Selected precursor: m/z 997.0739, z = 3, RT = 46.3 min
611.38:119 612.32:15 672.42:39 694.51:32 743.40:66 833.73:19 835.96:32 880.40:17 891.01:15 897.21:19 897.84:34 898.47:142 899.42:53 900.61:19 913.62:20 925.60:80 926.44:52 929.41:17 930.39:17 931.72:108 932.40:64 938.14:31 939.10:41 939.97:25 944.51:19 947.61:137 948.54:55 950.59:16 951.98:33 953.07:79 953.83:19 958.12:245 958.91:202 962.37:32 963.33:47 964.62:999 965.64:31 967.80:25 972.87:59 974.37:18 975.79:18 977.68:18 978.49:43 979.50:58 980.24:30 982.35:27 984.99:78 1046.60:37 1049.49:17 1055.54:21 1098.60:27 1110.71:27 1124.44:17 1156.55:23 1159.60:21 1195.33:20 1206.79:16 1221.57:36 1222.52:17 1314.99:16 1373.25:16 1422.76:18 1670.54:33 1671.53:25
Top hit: DSSC(cam)QTSNSVEKT(ph)PS(ph)PPEPEPAGTAQK [98%]
PTMs: carbamidomethylation on C4, phosphorylation on T13 and phosphorylation on S15
Molecular formula: C115H187N33O54P2S
Calculated mass: 2988.2097 Da
Error: -3.3 ppm
Matched intensity: 46%
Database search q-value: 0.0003
Protein: Breast carcinoma-amplified sequence 1 homolog (Bcas1, Q80YN3)
Residues: 511-537
Taxon: Mus musculus
Precursor neutral mass: 2988.200 Da
Marked peaks: 964.62 [precursor-98(3+)], 898.47 [y9], 611.38 [y12(2+)], 743.40 [y14(2+)], 972.87 [b17-18(2+)], 899.42 [y9 iso1], 672.42 [y7], 897.84 [y16(2+)], 1670.54 [b15-98], 694.51 [y14-98(2+)], 835.96 [b15-98(2+)], 962.37 [y17(2+)], 1110.71 [b20-98(2+)], 1671.53 [b15-98 iso1], 1055.54 [y19(2+)], 913.62 [y17-98(2+)]

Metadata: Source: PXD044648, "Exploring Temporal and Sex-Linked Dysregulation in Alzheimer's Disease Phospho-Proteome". Source species: Mus musculus. Sample conditions: material: hippocampus; time: 9 months of age; extract: TiO2-enriched phosphopeptides. The peptides result from digestion with trypsin. Fragmentation by CID; spectra measured on LTQ Orbitrap Elite. Low-resolution MS/MS; allow 0.5 m/z on fragment masses.